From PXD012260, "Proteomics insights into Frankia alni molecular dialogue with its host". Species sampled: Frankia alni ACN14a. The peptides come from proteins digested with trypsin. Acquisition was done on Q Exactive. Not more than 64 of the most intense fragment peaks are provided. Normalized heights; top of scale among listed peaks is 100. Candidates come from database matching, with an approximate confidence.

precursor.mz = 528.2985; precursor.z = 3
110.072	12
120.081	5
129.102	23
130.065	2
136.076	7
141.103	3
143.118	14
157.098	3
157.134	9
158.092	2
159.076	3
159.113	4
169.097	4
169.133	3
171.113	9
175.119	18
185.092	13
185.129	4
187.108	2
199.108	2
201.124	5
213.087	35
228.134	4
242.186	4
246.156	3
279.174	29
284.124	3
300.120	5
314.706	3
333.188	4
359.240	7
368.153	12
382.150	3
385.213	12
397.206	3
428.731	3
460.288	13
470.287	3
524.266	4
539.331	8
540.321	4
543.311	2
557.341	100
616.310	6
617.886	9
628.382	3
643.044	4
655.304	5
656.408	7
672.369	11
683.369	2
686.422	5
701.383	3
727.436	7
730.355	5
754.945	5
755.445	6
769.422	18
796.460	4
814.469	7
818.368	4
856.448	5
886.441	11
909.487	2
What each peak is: 175.119: y1, 246.156: y2, 359.240: y3, 460.288: y4, 557.341: y5, 279.174: y5^2, 672.369: y6, 769.422: y7, 385.213: y7^2, 856.448: y8, 428.731: y8^2, 242.186: b2, 727.436: b7, 814.469: b8, 158.092: y1-NH3, 539.331: y5-H2O, 909.487: y9-H2O, 169.133: b3-H2O^2, 796.460: b8-H2O, 157.098: internal-SP-CO, 157.134: internal-LA-CO, 159.076: internal-AS, 159.113: internal-SV-CO, 169.097: internal-SV-H2O, 185.092: internal-SP, 185.129: internal-LA, 187.108: internal-SV, 199.108: internal-PT, 213.087: internal-PD, 300.120: internal-SPD
Suggested sequence: LKLDSVASPDPTLAR (confidence 99%)
PTMs: none
Mass error: +0.7 ppm
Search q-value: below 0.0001
Taxon: Frankia alni
Neutral mass: 1581.874 Da
Probably mixed in: AVGVNPADWK/2 at m/z 528.78, with 171.113: b2, 228.134: b3, 616.310: y5, 730.355: y6, 886.441: y8